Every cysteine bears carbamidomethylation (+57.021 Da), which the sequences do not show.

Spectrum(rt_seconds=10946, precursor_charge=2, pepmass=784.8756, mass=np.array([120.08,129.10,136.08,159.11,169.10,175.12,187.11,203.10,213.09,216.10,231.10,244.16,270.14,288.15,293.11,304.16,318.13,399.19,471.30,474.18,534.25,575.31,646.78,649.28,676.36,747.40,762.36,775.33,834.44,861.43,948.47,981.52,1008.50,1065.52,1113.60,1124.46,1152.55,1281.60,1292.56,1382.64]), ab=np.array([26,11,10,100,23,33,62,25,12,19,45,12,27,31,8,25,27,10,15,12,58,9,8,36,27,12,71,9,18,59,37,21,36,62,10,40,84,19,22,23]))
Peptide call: SVTESGFVLDTEER
Match confidence: very strong
Mods: none; Calculated mass: 1567.7366 Da; Explained intensity: 75%; Bonds covered: 11 of 13; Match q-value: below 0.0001; Protein match: 14-3-3 domain-containing protein (TRIADDRAFT_63361, B3S468); Protein positions: 29-42; Precursor neutral mass: 1567.737 Da; Order not fixed by the main ion series: S1-V2, T11-E12
Ion assignments: 175.12 is y1 | 304.16 is y2 | 534.25 is y4 | 649.28 is y5 | 762.36 is y6 | 861.43 is y7 | 1008.50 is y8 | 1065.52 is y9 | 1152.55 is y10 | 1281.60 is y11 | 1382.64 is y12 | 187.11 is b2 | 288.15 is b3 | 169.10 is b2-H2O | 270.14 is b3-H2O | 399.19 is b4-H2O | 159.11 is a2 | 203.10 is internal TE-CO | 213.09 is internal TE-H2O | 231.10 is internal TE | 318.13 is internal TES | 120.08 is imm. F
Likely co-fragmented peptide: YRNEPDSFDPAINSATTEAVR, charge 3, m/z 785.04; its peaks: 575.31 is y5 | 676.36 is y6 | 747.40 is y7 | 775.33 is b6 | 834.44 is y8 | 1124.46 is b9 | 1292.56 is b11

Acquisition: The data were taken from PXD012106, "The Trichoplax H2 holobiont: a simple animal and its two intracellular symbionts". Species: Trichoplax sp. H2. Sample details: material: whole animals. Peptides were generated by digestion with trypsin. Instrument: Q Exactive; fragmentation: HCD.